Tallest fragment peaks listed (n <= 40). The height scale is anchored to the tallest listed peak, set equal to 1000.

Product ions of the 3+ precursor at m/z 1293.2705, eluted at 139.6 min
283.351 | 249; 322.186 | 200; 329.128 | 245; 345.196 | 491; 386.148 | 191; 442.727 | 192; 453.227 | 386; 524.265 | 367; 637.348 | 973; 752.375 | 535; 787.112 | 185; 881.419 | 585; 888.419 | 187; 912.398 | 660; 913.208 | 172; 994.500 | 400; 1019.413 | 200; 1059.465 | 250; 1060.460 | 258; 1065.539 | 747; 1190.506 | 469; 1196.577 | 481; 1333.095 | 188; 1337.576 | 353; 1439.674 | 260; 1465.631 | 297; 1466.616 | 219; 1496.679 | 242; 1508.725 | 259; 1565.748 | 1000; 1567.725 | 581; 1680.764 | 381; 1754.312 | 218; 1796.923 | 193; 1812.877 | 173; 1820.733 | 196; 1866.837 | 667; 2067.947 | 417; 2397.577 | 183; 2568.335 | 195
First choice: MGAISQSNVNLVGSHC(+57.02)GVSIGEDGPSQMALEDLAMFR 90%
Modifications: carbamidomethylation on C16; Molecular formula: C161H261N47O56S4; Calculated monoisotopic mass: 3876.7903 Da; Precursor error: -0.2 ppm; Backbone bonds with an ion: 14 of 36; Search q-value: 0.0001; Protein match: Transketolase (tktb, A0A8C4HB22); Precursor neutral mass: 3876.790 Da; Residues the ladder does not order: M1-V9, N10-I20, G21-E22, P25-Q27, F36-R37
Assignments:
mz,ion
322.186,y2
453.227,y3
524.265,y4
637.348,y5
752.375,y6
881.419,y7
994.500,y8
1065.539,y9
1196.577,y10
1508.725,y13
1565.748,y14
1680.764,y15
1866.837,y17
888.419,b9
1333.095,b27-NH3²⁺

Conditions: The origin of the sample is Dicentrarchus labrax. Sample details: material: liver; time: 85 days of feeding. The peptides come from proteins digested with trypsin. Data were collected on Q Exactive.